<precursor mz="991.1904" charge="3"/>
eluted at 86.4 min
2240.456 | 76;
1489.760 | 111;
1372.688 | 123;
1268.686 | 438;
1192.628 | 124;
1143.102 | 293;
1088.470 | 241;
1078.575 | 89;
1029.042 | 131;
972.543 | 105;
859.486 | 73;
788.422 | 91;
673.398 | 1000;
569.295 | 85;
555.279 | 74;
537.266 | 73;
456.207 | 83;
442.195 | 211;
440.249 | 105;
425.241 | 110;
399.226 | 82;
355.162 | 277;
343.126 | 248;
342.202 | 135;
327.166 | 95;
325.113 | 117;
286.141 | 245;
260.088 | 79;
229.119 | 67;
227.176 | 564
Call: ILDGSTVEVQN(+0.98)TDAEGRLVLADGLVAASR picked at isotope +1
Estimated confidence: likely
Could also be: ILDGSTVEVQ(+0.98)NTDAEGRLVLADGLVAASR picked at isotope +1 (long shot)
Precursor neutral mass: 2970.549 Da (M+1 peak)
Peak identities (top candidate): b2 227.176 | internal LD 229.119 | internal DGS 260.088 | internal LDG 286.141 | b3 342.202 | b4 399.226 | b6-18 569.295 | y7 673.398 | y8 788.422 | y10 972.543 | y20(2+) 1029.042 | y21(2+) 1078.575 | y22(2+) 1143.102 | y23(2+) 1192.628 | y27(2+) 1372.688

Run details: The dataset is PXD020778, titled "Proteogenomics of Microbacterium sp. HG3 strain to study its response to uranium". The sample comes from Microbacterium sp. Sample details: strain: HG3. Protease: trypsin. Note that the instrument was Q Exactive HF.